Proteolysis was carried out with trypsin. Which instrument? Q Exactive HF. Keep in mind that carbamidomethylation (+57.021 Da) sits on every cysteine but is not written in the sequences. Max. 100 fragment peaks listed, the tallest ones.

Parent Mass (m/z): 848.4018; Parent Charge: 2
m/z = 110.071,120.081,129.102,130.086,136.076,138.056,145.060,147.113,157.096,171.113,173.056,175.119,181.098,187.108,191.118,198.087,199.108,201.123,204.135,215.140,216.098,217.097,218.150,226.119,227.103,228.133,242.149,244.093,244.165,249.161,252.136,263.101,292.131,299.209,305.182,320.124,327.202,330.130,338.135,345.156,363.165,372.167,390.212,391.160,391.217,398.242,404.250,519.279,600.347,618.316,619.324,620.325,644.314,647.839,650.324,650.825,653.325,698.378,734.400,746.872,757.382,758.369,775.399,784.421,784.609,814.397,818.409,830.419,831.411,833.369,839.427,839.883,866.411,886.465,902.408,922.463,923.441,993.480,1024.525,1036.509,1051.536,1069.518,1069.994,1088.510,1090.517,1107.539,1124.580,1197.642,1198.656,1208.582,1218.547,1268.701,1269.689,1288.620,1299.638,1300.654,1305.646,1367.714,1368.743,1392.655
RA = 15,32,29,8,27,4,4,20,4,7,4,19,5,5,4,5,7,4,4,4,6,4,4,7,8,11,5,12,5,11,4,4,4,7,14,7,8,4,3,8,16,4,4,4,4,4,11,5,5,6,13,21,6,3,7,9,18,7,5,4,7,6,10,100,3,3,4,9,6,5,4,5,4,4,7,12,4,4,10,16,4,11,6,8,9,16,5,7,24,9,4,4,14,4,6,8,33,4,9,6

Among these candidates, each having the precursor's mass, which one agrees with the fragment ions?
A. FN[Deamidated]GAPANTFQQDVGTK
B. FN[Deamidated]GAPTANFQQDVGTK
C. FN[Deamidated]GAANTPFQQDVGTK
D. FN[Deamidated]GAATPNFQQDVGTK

Best fit: B
Series b and y, matched ions: 12 for A, 14 for B, 11 for C and 12 for D.

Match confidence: very strong, 98%
Explained peaks: F immonium at 120.08 | y1-H2O+ at 129.10 | y1-NH3+ at 130.09 | y1+ at 147.11 | internal GAP at 226.12 | internal N[Deamidated]GA at 244.09 | b2+ at 263.10 | a3+ at 292.13 | y3+ at 305.18 | b3+ at 320.12 | a4+ at 363.17 | b4+ at 391.16 | y4+ at 404.25 | y5+ at 519.28 | y12-H2O++ at 644.31 | y12++ at 653.33 | y7-H2O+ at 757.38 | y7-NH3+ at 758.37 | y7+ at 775.40 | parent-NH3++ at 839.88 | y8+ at 922.46 | y9+ at 1036.51 | y10-NH3+ at 1090.52 | y10+ at 1107.54 | y11+ at 1208.58 | y12-NH3+ at 1288.62 | y12+ at 1305.65